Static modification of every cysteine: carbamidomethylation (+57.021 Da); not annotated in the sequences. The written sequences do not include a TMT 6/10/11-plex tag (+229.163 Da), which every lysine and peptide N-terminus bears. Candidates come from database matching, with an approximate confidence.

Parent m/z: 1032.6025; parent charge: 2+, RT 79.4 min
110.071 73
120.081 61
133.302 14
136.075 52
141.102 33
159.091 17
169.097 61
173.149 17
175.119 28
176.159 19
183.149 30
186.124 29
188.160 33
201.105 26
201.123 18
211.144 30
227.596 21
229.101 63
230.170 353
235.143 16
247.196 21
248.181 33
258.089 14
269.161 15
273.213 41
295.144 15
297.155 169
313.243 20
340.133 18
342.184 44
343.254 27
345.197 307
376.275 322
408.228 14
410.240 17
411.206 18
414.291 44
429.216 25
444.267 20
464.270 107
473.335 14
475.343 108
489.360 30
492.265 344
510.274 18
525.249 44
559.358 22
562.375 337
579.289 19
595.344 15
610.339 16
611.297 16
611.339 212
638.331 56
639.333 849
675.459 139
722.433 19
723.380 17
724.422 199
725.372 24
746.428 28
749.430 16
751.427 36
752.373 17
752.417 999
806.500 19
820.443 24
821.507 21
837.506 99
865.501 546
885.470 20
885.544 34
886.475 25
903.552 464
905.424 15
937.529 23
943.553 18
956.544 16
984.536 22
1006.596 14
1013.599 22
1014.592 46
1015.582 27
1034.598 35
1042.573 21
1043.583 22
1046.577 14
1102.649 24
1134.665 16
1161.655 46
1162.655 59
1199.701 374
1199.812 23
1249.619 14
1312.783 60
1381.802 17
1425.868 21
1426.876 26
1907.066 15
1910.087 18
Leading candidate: DFFLLPAQPMISVK
Certainty: 99%
Monoisotopic mass: 2063.1895 Da
Precursor error: +0.5 ppm
Bonds covered: 12 of 13
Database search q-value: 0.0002
Protein: Kynurenine 3-monooxygenase (Kmo, Q91WN4)
Order taken from the database: A7-Q8
Fragment annotation: 120.081 is F immonium; 141.102 is int(PA-CO); 169.097 is int(PA); 183.149 is int(LP-CO); 201.105 is int(PM-CO); 201.123 is int(IS); 211.144 is int(LP); 229.101 is int(PM); 230.170 is intact tag; 295.144 is int(FF); 297.155 is int(PAQ); 342.184 is int(PMI); 345.197 is b1; 376.275 is y1; 408.228 is int(FFL); 410.240 is int(LPAQ); 429.216 is int(PMIS); 464.270 is a2; 475.343 is y2; 492.265 is b2; 525.249 is int(PAQPM); 562.375 is y3; 611.339 is a3; 638.331 is int(PAQPMI); 639.333 is b3; 675.459 is y4; 724.422 is a4; 752.417 is b4; 806.500 is y5; 837.506 is a5; 865.501 is b5; 885.544 is y6-H2O; 903.552 is y6; 1013.599 is y7-H2O; 1014.592 is y7-NH3; 1015.582 is b7-H2O; 1102.649 is y8; 1161.655 is b8; 1162.655 is b8 13C; 1199.701 is y9; 1312.783 is y10; 1425.868 is y11; 1426.876 is y11 13C

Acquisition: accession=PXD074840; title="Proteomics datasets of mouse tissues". The material is from Mus musculus. Sample conditions: strain: C57BL/6N; sex: male and female mixed in TMT set. Enzymatic digestion was performed using trypsin. Setup: Orbitrap Exploris 240, HCD.